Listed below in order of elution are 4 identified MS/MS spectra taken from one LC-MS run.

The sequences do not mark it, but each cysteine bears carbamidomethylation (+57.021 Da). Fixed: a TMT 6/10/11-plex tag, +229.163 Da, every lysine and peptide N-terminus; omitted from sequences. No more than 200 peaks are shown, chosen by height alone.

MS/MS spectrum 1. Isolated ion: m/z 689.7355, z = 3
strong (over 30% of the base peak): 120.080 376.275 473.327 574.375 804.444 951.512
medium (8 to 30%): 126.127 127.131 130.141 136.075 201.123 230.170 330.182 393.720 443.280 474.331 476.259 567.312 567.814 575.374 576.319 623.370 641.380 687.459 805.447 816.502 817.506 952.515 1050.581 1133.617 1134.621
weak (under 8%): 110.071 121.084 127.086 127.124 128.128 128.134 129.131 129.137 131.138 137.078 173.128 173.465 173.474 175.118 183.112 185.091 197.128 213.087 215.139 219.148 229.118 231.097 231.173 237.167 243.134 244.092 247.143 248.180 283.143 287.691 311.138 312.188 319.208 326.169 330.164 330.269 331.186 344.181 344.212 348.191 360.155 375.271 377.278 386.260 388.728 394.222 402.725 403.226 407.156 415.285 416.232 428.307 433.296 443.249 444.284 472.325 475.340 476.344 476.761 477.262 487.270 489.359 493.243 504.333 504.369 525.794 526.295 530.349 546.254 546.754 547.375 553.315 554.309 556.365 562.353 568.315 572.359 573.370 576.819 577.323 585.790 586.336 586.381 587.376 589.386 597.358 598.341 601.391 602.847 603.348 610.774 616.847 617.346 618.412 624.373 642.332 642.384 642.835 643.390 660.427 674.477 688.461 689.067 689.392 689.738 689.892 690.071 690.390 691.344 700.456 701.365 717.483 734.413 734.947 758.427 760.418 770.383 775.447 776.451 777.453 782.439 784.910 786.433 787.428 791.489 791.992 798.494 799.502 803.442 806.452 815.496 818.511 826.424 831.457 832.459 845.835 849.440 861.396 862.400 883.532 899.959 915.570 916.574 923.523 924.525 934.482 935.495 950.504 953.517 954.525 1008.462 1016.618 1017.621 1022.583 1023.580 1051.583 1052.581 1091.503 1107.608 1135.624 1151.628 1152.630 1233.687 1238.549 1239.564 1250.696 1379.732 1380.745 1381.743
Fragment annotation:
y1 +K: 376.275
y2 +P: 473.327
y2²⁺: 237.167
y3 +T: 574.375
y3²⁺: 287.691
y4 +I: 687.459
y5 +E: 816.502
y6 +V: 915.570
y7 +T: 1016.618
b1 +N: 344.212
b2 +V: 443.280
b4 +PT: 641.380
b5 +Y: 804.444
b6 +F: 951.512
b7 +V: 1050.581
b8 +T: 1151.628
b9 +V: 1250.696
b10 +E: 1379.732
y3-H2O: 556.365
y5-H2O: 798.494
b4-H2O: 623.370
b5-H2O: 786.433
b6-NH3: 934.482
b8-H2O: 1133.617
a2: 415.285
a5: 776.451
a6: 923.523
a7: 1022.583
int. VT-CO: 173.128
int. VT-H2O: 183.112
int. VP: 197.128
int. VT: 201.123
int. IT: 215.139
int. FV-CO: 219.148
int. VE: 229.118
int. EI: 243.134
int. FV: 247.143
int. YF-CO: 283.143
int. YF: 311.138
int. ITP: 312.188
int. EIT-H2O: 326.169
int. TVE: 330.164
int. FVT-H2O: 330.182
int. EIT: 344.181
int. FVT: 348.191
int. TVEI: 443.249
imm F: 120.080
imm Y: 136.075
intact tag: 230.170
tag reporter: 126.127
tag reporter: 127.124
tag reporter: 127.131
tag reporter: 128.128
tag reporter: 128.134
tag reporter: 129.131
tag reporter: 129.137
tag reporter: 130.141
tag reporter: 131.138
imm F M+1: 121.084
imm Y M+1: 137.078
intact tag M+1: 231.173
int. FVT-H2O M+1: 331.186
y1 M+1: 377.278
b2 M+1: 444.284
y2 M+1: 474.331
y3 M+1: 575.374
b4-H2O M+1: 624.373
b4 M+1: 642.384
b4 M+2: 643.390
y4 M+1: 688.461
a5 M+1: 777.453
y5-H2O M+1: 799.502
b5 M+1: 805.447
b5 M+2: 806.452
y5 M+1: 817.506
y5 M+2: 818.511
y6 M+1: 916.574
a6 M+1: 924.525
b6 M+1: 952.515
b6 M+2: 953.517
b6 M+3: 954.525
y7 M+1: 1017.621
a7 M+1: 1023.580
b7 M+1: 1051.583
b7 M+2: 1052.581
b8-H2O M+1: 1134.621
b8-H2O M+2: 1135.624
b8 M+1: 1152.630
b10 M+1: 1380.745
b10 M+2: 1381.743
Proposed sequence: NVPTYFVTVEITPK selected as M+1
Match confidence: 99%
Intensity explained: 75%; Source protein: Signal peptidase complex subunit 2 (CTHT_0009190, G0S091); Organism: Chaetomium thermophilum; Precursor neutral mass: 2066.185 Da (M+1 peak)

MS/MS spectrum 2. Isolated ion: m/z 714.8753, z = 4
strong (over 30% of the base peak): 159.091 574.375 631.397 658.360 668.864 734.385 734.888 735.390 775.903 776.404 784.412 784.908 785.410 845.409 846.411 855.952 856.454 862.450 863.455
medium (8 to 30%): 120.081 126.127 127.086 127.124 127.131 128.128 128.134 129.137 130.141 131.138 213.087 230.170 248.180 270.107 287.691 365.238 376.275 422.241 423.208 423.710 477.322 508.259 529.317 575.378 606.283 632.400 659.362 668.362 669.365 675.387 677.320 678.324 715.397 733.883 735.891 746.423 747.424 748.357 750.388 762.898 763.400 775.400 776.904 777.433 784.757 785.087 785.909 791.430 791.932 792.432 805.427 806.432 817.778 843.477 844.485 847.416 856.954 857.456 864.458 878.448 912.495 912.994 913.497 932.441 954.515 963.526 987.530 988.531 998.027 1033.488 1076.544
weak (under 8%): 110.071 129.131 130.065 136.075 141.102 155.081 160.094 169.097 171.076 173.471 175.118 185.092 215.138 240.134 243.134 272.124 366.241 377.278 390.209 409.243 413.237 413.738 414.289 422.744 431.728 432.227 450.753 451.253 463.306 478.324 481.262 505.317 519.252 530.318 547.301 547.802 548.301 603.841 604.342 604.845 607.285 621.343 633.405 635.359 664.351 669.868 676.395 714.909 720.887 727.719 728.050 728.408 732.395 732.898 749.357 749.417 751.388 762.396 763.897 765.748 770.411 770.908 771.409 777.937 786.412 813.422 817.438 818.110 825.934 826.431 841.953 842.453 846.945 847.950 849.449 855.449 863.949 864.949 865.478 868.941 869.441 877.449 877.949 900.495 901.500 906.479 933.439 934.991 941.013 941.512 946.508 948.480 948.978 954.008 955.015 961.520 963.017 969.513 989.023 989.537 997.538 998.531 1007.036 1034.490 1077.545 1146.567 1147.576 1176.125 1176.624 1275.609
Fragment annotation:
y1 +K: 376.275
y2 +T: 477.322
y3 +P: 574.375
y3²⁺: 287.691
y4 +G: 631.397
y5 +D: 746.423
y6 +P: 843.477
y6²⁺: 422.241
y7 +G: 900.495
y7²⁺: 450.753
y8 +S: 987.530
b3²⁺ +DKD: 409.243
b5²⁺ +FE: 547.301
b6²⁺ +L: 603.841
b7²⁺ +E: 668.362
b8²⁺ +M: 733.883
b9²⁺ +T: 784.412
b10²⁺ +W: 877.449
y5-H2O: 728.408
y6-H2O²⁺: 413.237
y8-H2O: 969.513
b9-H2O²⁺: 775.400
int. GPD: 270.107
imm F: 120.081
imm W: 159.091
intact tag: 230.170
tag reporter: 126.127
tag reporter: 127.124
tag reporter: 127.131
tag reporter: 128.128
tag reporter: 128.134
tag reporter: 129.131
tag reporter: 129.137
tag reporter: 130.141
tag reporter: 131.138
imm W M+1: 160.094
y1 M+1: 377.278
y6-H2O²⁺ M+1: 413.738
y6²⁺ M+1: 422.744
y7²⁺ M+1: 451.253
y2 M+1: 478.324
b5²⁺ M+1: 547.802
b5²⁺ M+2: 548.301
y3 M+1: 575.378
b6²⁺ M+1: 604.342
b6²⁺ M+2: 604.845
y4 M+1: 632.400
y4 M+2: 633.405
b7²⁺ M+1: 668.864
b7²⁺ M+2: 669.365
b7²⁺ M+3: 669.868
b8²⁺ M+1: 734.385
b8²⁺ M+2: 734.888
b8²⁺ M+3: 735.390
y5 M+1: 747.424
b9-H2O²⁺ M+1: 775.903
b9-H2O²⁺ M+2: 776.404
b9-H2O²⁺ M+3: 776.904
b9²⁺ M+1: 784.908
b9²⁺ M+2: 785.410
b9²⁺ M+3: 785.909
y6 M+1: 844.485
b10²⁺ M+1: 877.949
b10²⁺ M+2: 878.448
y7 M+1: 901.500
y8 M+1: 988.531
y8 M+2: 989.537
Proposed sequence: DKDFELEMTWISGPDGPTK selected as M+3
Match confidence: 90%
Intensity explained: 43%; Source protein: Proteasome subunit alpha type (CTHT_0059300, G0SD84); Organism: Chaetomium thermophilum; Precursor neutral mass: 2855.472 Da (M+3 peak)

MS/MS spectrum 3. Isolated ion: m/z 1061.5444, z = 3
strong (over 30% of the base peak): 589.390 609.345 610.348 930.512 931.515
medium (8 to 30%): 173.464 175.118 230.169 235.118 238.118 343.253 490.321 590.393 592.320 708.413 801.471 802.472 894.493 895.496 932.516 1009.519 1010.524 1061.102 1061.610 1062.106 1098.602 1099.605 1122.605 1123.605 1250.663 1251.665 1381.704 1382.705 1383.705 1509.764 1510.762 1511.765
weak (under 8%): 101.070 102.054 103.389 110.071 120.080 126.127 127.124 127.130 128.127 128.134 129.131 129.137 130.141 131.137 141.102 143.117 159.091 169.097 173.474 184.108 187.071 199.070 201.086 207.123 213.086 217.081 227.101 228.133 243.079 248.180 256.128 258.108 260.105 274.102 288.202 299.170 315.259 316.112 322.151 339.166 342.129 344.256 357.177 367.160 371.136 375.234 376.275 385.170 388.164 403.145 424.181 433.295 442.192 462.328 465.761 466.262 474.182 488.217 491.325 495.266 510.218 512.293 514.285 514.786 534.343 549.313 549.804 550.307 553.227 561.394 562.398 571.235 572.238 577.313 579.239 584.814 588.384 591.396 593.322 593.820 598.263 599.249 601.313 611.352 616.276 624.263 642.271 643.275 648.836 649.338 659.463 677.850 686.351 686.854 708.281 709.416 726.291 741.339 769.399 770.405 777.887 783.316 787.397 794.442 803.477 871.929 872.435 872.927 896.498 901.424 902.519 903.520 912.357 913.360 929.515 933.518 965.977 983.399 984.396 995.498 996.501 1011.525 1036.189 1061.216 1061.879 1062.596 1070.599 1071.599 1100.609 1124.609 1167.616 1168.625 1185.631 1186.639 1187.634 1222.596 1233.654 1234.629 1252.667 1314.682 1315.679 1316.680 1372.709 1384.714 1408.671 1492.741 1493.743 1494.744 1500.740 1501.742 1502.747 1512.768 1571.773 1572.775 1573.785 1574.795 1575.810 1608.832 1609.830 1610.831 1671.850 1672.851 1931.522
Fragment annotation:
y1 +R: 175.118
y2 +L: 288.202
y3 +S: 375.234
y4 +H: 512.293
y5 +P: 609.345
y6 +V: 708.413
y7 +W: 894.493
y8 +D: 1009.519
y9 +L: 1122.605
y10 +Q: 1250.663
y11 +M: 1381.704
y12 +Q: 1509.764
y13 +V: 1608.832
b1 +L: 343.253
b2 +F: 490.321
b3 +V: 589.390
b5 +PD: 801.471
b6 +E: 930.512
b8 +PA: 1098.602
b9 +S: 1185.631
b10 +E: 1314.682
b12 +GE: 1500.740
b13 +A: 1571.773
y4-NH3: 495.266
y5-NH3: 592.320
y12-NH3: 1492.741
b9-H2O: 1167.616
a1: 315.259
a2: 462.328
a3: 561.394
a6: 902.519
a8: 1070.599
int. PA-CO: 141.102
int. PA: 169.097
int. EG: 187.071
int. SE-H2O: 199.070
int. EA: 201.086
int. PH-CO: 207.123
int. PD: 213.086
int. SE: 217.081
int. EP: 227.101
int. VQ: 228.133
int. PH: 235.118
int. PAS-H2O: 238.118
int. PAS: 256.128
int. GEA: 258.108
int. QM: 260.105
int. SEG: 274.102
int. AVQ: 299.170
int. EGE: 316.112
int. PHS: 322.151
int. PDE: 342.129
int. QLD: 357.177
int. EPAS: 385.170
int. QMQ: 388.164
int. SEGE: 403.145
int. PASEG: 442.192
int. MQLD: 488.217
int. PDEPA: 510.218
int. PASEGE: 571.235
imm Q: 101.070
imm E: 102.054
imm H: 110.071
imm F: 120.080
imm W: 159.091
intact tag: 230.169
tag reporter: 126.127
tag reporter: 127.124
tag reporter: 127.130
tag reporter: 128.127
tag reporter: 128.134
tag reporter: 129.131
tag reporter: 129.137
tag reporter: 130.141
tag reporter: 131.137
b1 M+1: 344.256
b2 M+1: 491.325
a3 M+1: 562.398
int. PASEGE M+1: 572.238
b3 M+1: 590.393
b3 M+2: 591.396
y5-NH3 M+1: 593.322
y5 M+1: 610.348
y5 M+2: 611.352
y6 M+1: 709.416
b5 M+1: 802.472
b5 M+2: 803.477
y7 M+1: 895.496
y7 M+2: 896.498
a6 M+1: 903.520
b6 M+1: 931.515
b6 M+2: 932.516
b6 M+3: 933.518
y8 M+1: 1010.524
y8 M+2: 1011.525
a8 M+1: 1071.599
b8 M+1: 1099.605
b8 M+2: 1100.609
y9 M+1: 1123.605
y9 M+2: 1124.609
b9-H2O M+1: 1168.625
b9 M+1: 1186.639
b9 M+2: 1187.634
y10 M+1: 1251.665
y10 M+2: 1252.667
b10 M+1: 1315.679
b10 M+2: 1316.680
y11 M+1: 1382.705
y11 M+2: 1383.705
y11 M+3: 1384.714
y12-NH3 M+1: 1493.743
y12-NH3 M+2: 1494.744
b12 M+1: 1501.742
b12 M+2: 1502.747
y12 M+1: 1510.762
y12 M+2: 1511.765
y12 M+3: 1512.768
b13 M+1: 1572.775
b13 M+2: 1573.785
b13 M+3: 1574.795
y13 M+1: 1609.830
y13 M+2: 1610.831
Proposed sequence: LFVPDEPASEGEAVQMQLDWVPHSLR selected as M+3
Match confidence: 99%
Intensity explained: 80%; Source protein: F-box domain-containing protein (CTHT_0006740, G0RYH8); Organism: Chaetomium thermophilum; Precursor neutral mass: 3181.611 Da (M+3 peak)

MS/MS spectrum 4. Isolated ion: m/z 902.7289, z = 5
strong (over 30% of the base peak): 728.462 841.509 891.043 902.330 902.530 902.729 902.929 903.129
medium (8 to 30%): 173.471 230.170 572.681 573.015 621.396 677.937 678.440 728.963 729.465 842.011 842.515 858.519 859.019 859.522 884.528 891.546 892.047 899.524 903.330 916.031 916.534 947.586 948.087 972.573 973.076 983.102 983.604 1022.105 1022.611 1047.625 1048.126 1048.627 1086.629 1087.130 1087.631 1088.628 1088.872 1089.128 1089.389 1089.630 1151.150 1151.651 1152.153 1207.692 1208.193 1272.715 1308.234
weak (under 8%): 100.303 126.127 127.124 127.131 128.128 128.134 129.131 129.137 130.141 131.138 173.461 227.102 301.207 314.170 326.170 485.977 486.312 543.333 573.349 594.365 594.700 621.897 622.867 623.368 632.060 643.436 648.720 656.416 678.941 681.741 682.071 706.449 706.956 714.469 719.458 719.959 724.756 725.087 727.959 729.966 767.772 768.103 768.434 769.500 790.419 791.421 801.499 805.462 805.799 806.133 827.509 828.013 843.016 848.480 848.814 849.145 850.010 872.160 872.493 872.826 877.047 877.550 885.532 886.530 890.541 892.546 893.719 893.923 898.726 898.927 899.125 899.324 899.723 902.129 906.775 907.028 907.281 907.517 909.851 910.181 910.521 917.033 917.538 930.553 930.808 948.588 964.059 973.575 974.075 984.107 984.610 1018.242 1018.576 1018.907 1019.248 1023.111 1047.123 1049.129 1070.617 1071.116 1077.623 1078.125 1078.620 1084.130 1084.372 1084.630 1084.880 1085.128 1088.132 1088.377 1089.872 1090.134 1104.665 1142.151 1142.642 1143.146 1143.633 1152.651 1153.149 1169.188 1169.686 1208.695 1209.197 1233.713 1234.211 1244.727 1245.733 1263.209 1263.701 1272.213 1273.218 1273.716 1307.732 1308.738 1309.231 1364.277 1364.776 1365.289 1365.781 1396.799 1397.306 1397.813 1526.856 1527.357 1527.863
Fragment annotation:
y7: 790.419
y9 +PK: 1244.727
y9²⁺: 622.867
y10²⁺ +K: 801.499
y11²⁺ +N: 858.519
y11³⁺: 572.681
y12²⁺ +D: 916.031
y13²⁺ +L: 972.573
y13³⁺: 648.720
y14²⁺ +V: 1022.105
y14³⁺: 681.741
y15²⁺ +E: 1086.629
y15³⁺: 724.756
y16²⁺ +E: 1151.150
y16³⁺: 767.772
y17²⁺ +I: 1207.692
y17³⁺: 805.462
y18²⁺ +E: 1272.213
y18³⁺: 848.480
y19²⁺ +A: 1307.732
y19³⁺: 872.160
y20²⁺ +L: 1364.277
y20³⁺: 909.851
y23²⁺ +PEV: 1526.856
y23³⁺: 1018.242
b1 +A: 301.207
b3 +LE: 543.333
b4 +L: 656.416
b5 +L: 769.500
b6 +D: 884.528
b7²⁺ +K: 621.396
b8²⁺ +L: 677.937
b9²⁺ +T: 728.462
b11²⁺ +PE: 841.509
b12²⁺ +V: 891.043
b13²⁺ +L: 947.586
b14²⁺ +A: 983.102
b15²⁺ +E: 1047.625
b21²⁺: 1396.799
b23³⁺ +NK: 1088.628
y11-NH3²⁺: 850.010
y12-H2O²⁺: 907.028
y12-NH3²⁺: 907.517
y13-NH3²⁺: 964.059
y15-H2O²⁺: 1077.623
y16-H2O²⁺: 1142.151
y18-H2O²⁺: 1263.209
b9-H2O²⁺: 719.458
prec-H2O⁵⁺: 898.726
prec-NH3⁵⁺: 898.927
prec⁵⁺: 902.330
int. PE: 227.102
int. LAE: 314.170
int. PEV: 326.170
intact tag: 230.170
tag reporter: 126.127
tag reporter: 127.124
tag reporter: 127.131
tag reporter: 128.128
tag reporter: 128.134
tag reporter: 129.131
tag reporter: 129.137
tag reporter: 130.141
tag reporter: 131.138
y11³⁺ M+1: 573.015
y11³⁺ M+2: 573.349
b7²⁺ M+1: 621.897
y9²⁺ M+1: 623.368
b8²⁺ M+1: 678.440
b8²⁺ M+2: 678.941
y14³⁺ M+1: 682.071
b9-H2O²⁺ M+1: 719.959
y15³⁺ M+1: 725.087
b9²⁺ M+1: 728.963
b9²⁺ M+2: 729.465
b9²⁺ M+3: 729.966
y16³⁺ M+1: 768.103
y16³⁺ M+2: 768.434
y7 M+1: 791.421
y17³⁺ M+1: 805.799
y17³⁺ M+2: 806.133
b11²⁺ M+1: 842.011
b11²⁺ M+2: 842.515
b11²⁺ M+3: 843.016
y18³⁺ M+1: 848.814
y18³⁺ M+2: 849.145
y11²⁺ M+1: 859.019
y11²⁺ M+2: 859.522
y19³⁺ M+1: 872.493
y19³⁺ M+2: 872.826
b6 M+1: 885.532
b6 M+2: 886.530
b12²⁺ M+1: 891.546
b12²⁺ M+2: 892.047
b12²⁺ M+3: 892.546
prec-NH3⁵⁺ M+1: 899.125
prec-NH3⁵⁺ M+2: 899.324
prec-NH3⁵⁺ M+3: 899.524
prec⁵⁺ M+1: 902.530
prec⁵⁺ M+2: 902.729
prec⁵⁺ M+3: 902.929
y20³⁺ M+1: 910.181
y20³⁺ M+2: 910.521
y12²⁺ M+1: 916.534
y12²⁺ M+2: 917.033
y12²⁺ M+3: 917.538
b13²⁺ M+1: 948.087
b13²⁺ M+2: 948.588
y13²⁺ M+1: 973.076
y13²⁺ M+2: 973.575
y13²⁺ M+3: 974.075
b14²⁺ M+1: 983.604
b14²⁺ M+2: 984.107
b14²⁺ M+3: 984.610
y23³⁺ M+1: 1018.576
y23³⁺ M+2: 1018.907
y23³⁺ M+3: 1019.248
y14²⁺ M+1: 1022.611
y14²⁺ M+2: 1023.111
b15²⁺ M+1: 1048.126
b15²⁺ M+2: 1048.627
b15²⁺ M+3: 1049.129
y15-H2O²⁺ M+1: 1078.125
y15-H2O²⁺ M+2: 1078.620
y15²⁺ M+1: 1087.130
y15²⁺ M+2: 1087.631
y15²⁺ M+3: 1088.132
y16²⁺ M+1: 1151.651
y16²⁺ M+2: 1152.153
y16²⁺ M+3: 1152.651
y17²⁺ M+1: 1208.193
y17²⁺ M+2: 1208.695
y17²⁺ M+3: 1209.197
y9 M+1: 1245.733
y18-H2O²⁺ M+1: 1263.701
y18²⁺ M+1: 1272.715
y18²⁺ M+2: 1273.218
y18²⁺ M+3: 1273.716
y19²⁺ M+1: 1308.234
y19²⁺ M+2: 1308.738
y19²⁺ M+3: 1309.231
y20²⁺ M+1: 1364.776
y20²⁺ M+2: 1365.289
y20²⁺ M+3: 1365.781
b21²⁺ M+1: 1397.306
b21²⁺ M+2: 1397.813
y23²⁺ M+1: 1527.357
y23²⁺ M+2: 1527.863
Proposed sequence: ALELLDKLTPEVLAEIEEVLDNKPKPVNTFGR selected as M+2
Match confidence: 99%
Intensity explained: 83%; Source protein: NADP-dependent oxidoreductase domain-containing protein (CTHT_0073980, G0SI00); Organism: Chaetomium thermophilum; Precursor neutral mass: 4508.608 Da (M+2 peak)

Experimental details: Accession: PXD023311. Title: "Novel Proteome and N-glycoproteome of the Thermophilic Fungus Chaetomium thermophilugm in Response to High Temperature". The origin of the sample is Thermochaetoides thermophila. Recorded for this sample: strain: CGMCC 3.17990; material: mycelium; medium: CCM medium; time: 3 days growth; temperature: 30, 50 and 55 °C mixed in one TMT set; fraction: 16. For digestion, trypsin was used. Spectra were recorded on Q Exactive Plus using HCD fragmentation.